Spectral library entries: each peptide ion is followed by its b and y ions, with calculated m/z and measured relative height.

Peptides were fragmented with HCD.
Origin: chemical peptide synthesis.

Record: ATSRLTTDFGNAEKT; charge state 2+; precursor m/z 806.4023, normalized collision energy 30
120.066;2.0(y1) 173.092;6.0(b2) 248.160;64.0(y2) 377.203;16.0(y3) 416.225;9.0(b4) 423.719;4.0(b8²⁺)
448.240;9.0(y4) 497.254;5.0(b9²⁺) 525.764;6.0(b10²⁺) 529.309;8.0(b5) 562.283;5.0(y5) 582.786;18.0(b11²⁺)
618.304;36.0(b12²⁺) 619.305;11.0(y6) 630.357;15.0(b6) 682.826;4.0(b13²⁺) 720.360;4.0(y13²⁺) 731.405;15.0(b7)
746.873;9.0(b14²⁺) 766.373;40.0(y7) 770.884;2.0(y14²⁺) 846.432;96.0(b8) 881.400;4.0(y8) 982.448;4.0(y9)
993.500;24.0(b9) 1050.521;22.0(b10) 1083.495;4.0(y10) 1164.564;33.0(b11) 1196.579;4.0(y11) 1235.601;43.0(b12)
1364.644;100.0(b13)

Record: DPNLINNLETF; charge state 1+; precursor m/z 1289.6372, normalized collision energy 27
213.087;4.0(b2) 327.130;22.0(b3) 440.214;100.0(b4) 553.298;77.0(b5) 667.341;34.0(b6) 737.346;19.0(y6)
781.384;51.0(b7) 850.430;7.0(y7) 894.468;91.0(b8) 963.515;6.0(y8) 1023.511;54.0(b9) 1124.558;23.0(b10)

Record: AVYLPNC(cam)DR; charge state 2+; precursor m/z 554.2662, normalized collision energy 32
171.113;15.0(b2) 175.119;8.0(y1) 290.146;1.0(y2) 331.140;22.0(y5²⁺) 334.176;29.0(b3) 387.682;3.0(y6²⁺)
447.260;1.0(b4) 450.177;2.0(y3) 564.219;4.0(y4) 661.272;100.0(y5) 774.356;16.0(y6) 937.420;26.0(y7)

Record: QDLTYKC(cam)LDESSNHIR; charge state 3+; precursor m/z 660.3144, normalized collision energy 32
175.119;48.9(y1) 213.135;10.2(y3²⁺) 244.093;52.3(b2) 270.156;8.0(y4²⁺) 288.203;29.5(y2) 313.672;11.4(y5²⁺)
357.177;40.9(b3) 421.709;20.5(y7²⁺) 425.262;25.0(y3) 458.225;4.5(b4) 479.223;11.4(y8²⁺) 535.765;6.8(y9²⁺)
539.305;30.7(y4) 615.780;23.9(y10²⁺) 626.337;63.6(y5) 679.828;54.5(y11²⁺) 713.369;100.0(y6) 749.383;5.7(b6)
761.359;36.4(y12²⁺) 811.883;38.6(y13²⁺) 842.411;64.8(y7) 868.425;34.1(y14²⁺) 925.939;14.8(y15²⁺) 957.438;79.5(y8)
1070.522;30.7(y9) 1137.525;3.4(b9) 1230.553;37.5(y10) 1358.648;5.7(y11)

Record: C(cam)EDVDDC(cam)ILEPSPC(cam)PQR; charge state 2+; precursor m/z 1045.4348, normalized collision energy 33
175.119;16.0(y1) 290.081;10.0(b2) 400.230;9.0(y3) 405.107;30.0(b3) 504.176;9.0(b4) 619.203;6.0(b5)
657.314;14.0(y5) 734.230;5.0(b6) 744.346;4.0(y6) 841.398;100.0(y7) 894.260;3.0(b7) 970.441;31.0(y8)
1007.344;3.0(b8) 1083.525;28.0(y9) 1120.429;2.0(b9) 1196.609;8.0(y10) 1356.640;9.0(y11) 1471.667;9.0(y12)
1586.694;13.0(y13) 1685.762;2.0(y14) 1800.789;3.0(y15)

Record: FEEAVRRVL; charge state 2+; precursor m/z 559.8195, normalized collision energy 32
132.102;5.0(y1) 231.170;4.0(y2) 277.118;66.0(b2) 321.724;2.0(y5²⁺) 357.243;58.0(y6²⁺) 387.271;12.0(y3)
406.161;18.0(b3) 421.764;100.0(y7²⁺) 444.738;43.0(b7²⁺) 477.198;11.0(b4) 486.285;11.0(y8²⁺) 494.272;12.0(b8²⁺)
543.373;2.0(y4) 576.266;2.0(b5) 642.441;2.0(y5) 732.367;6.0(b6) 842.521;5.0(y7) 971.563;2.0(y8)

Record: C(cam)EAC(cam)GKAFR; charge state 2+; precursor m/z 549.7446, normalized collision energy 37
175.119;72.0(y1) 290.081;47.0(b2) 322.187;10.0(y2) 361.118;29.0(b3) 369.689;28.0(y6²⁺) 393.224;34.0(y3)
405.208;16.0(y7²⁺) 521.319;16.0(y4) 578.341;72.0(y5) 738.372;58.0(y6) 809.409;100.0(y7) 938.451;16.0(y8)

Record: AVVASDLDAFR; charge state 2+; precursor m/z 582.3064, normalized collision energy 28
171.113;88.0(b2) 175.119;5.0(y1) 270.181;43.0(b3) 311.171;1.0(y5²⁺) 322.187;4.0(y2) 341.218;9.0(b4)
393.224;11.0(y3) 412.201;2.0(y7²⁺) 428.250;2.0(b5) 447.719;2.0(y8²⁺) 497.254;10.0(y9²⁺) 508.251;14.0(y4)
543.277;1.0(b6) 621.336;19.0(y5) 736.362;23.0(y6) 823.394;89.0(y7) 894.432;100.0(y8) 993.500;68.0(y9)